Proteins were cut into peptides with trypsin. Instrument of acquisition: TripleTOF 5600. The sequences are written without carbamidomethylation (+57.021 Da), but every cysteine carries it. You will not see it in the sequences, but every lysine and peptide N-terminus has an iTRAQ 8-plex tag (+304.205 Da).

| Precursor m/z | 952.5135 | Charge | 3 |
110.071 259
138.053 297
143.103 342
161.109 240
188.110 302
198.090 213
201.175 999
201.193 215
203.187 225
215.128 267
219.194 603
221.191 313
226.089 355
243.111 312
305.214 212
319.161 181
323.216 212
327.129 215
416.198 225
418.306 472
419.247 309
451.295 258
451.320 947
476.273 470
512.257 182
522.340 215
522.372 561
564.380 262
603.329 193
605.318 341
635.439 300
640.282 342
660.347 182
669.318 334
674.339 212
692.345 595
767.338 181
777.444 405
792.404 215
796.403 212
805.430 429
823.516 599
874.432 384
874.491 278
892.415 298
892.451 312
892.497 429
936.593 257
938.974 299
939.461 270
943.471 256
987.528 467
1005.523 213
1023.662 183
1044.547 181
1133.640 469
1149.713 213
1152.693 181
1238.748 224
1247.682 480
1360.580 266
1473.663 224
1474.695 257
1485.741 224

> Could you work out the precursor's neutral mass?
Applying (m/z − 1.00728) × 3 yields 2854.519 Da.

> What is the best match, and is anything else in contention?
GNESLSIQNQNQSQSLSTLAK
Confidence in the match: 99%

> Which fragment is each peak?
y1 = 451.320 | y3 = 635.439 | y5 = 823.516 | y6 = 936.593 | y9 = 1238.748 | b2 = 476.273 | b3 = 605.318 | b4 = 692.345 | b5 = 805.430 | b6 = 892.451 | b4-H2O = 674.339 | b7-H2O = 987.528